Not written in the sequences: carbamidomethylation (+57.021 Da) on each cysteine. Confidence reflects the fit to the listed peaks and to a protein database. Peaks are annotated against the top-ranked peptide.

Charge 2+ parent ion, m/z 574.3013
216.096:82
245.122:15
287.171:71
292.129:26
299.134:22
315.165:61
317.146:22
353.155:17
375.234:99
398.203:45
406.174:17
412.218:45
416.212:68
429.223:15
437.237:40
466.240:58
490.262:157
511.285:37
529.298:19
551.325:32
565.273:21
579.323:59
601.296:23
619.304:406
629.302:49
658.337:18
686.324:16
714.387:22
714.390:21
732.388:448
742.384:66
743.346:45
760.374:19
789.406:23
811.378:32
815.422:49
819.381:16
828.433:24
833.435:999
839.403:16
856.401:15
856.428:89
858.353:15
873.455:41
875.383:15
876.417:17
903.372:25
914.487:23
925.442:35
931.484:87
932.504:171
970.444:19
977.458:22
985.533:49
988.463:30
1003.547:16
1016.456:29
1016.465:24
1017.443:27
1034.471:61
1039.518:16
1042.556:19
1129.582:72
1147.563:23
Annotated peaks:
b3	216.096
y2-NH3	245.122
a4	287.171
b4	315.165
y3	375.234
b5-H2O	398.203
b5	416.212
y4	490.262
b6-H2O	511.285
b6	529.298
y5-H2O	601.296
y5	619.304
b7	658.337
y6	732.388
y7-H2O	815.422
y7	833.435
y8-H2O	914.487
y8	932.504
y9-H2O	985.533
y9	1003.547
y10-H2O	1042.556
Rank 1: SGAVTLEDLSR
How sure: high, 99%
Error: -0.0 ppm | Backbone bonds with an ion: 7 of 10 | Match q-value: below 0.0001 | Organism: Caulobacter vibrioides

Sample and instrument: The biological source of the sample is Caulobacter vibrioides NA1000. The sample: strain: NA1000; material: whole cells. Enzyme used for proteolysis: trypsin. Run on timsTOF Pro.